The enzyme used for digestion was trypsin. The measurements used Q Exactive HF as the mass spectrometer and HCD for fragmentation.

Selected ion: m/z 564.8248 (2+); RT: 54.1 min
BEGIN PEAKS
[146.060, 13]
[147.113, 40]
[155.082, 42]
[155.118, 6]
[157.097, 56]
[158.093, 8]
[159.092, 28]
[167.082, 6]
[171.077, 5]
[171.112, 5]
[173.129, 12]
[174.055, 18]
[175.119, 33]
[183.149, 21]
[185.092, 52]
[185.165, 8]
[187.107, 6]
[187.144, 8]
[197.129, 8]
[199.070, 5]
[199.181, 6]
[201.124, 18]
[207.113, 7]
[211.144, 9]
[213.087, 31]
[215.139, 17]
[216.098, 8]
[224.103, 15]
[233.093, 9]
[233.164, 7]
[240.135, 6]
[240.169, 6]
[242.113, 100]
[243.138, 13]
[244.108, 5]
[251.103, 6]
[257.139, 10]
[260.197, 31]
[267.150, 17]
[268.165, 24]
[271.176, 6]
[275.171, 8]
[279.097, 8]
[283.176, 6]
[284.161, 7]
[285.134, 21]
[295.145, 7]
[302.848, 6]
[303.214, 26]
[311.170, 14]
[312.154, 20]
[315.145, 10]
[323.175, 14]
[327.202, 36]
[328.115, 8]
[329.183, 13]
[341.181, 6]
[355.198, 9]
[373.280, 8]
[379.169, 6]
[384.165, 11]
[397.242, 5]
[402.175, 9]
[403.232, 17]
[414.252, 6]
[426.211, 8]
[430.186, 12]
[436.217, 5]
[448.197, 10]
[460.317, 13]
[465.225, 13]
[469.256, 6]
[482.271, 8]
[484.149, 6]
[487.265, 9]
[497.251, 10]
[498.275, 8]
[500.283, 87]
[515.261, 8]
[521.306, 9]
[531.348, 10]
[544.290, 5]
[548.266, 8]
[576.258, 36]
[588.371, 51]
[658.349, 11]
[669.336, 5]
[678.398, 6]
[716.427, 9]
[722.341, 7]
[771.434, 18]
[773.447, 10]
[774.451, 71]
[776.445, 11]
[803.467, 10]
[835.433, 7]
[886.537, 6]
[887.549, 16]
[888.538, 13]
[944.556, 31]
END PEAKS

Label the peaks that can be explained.
147.113 y1 +K | 260.197 y2 +L | 373.280 y3 +I | 460.317 y4 +S | 531.348 y5 +A | 588.371 y6 +G | 774.451 y7 +W | 944.556 y9 +GL | 521.306 y10^2 +P | 185.092 b2 +SP | 242.113 b3 +G | 355.198 b4 +L | 669.336 b7 +WGA | 167.082 b2-H2O | 224.103 b3-H2O | 157.097 a2 | 327.202 a4 | 216.098 GAS internal | 268.165 PGL internal | 315.145 WGA internal | 329.183 GASI internal | 402.175 WGAS internal | 159.092 imm(W)

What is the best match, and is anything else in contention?
SPGLWGASILK
Certainty: secure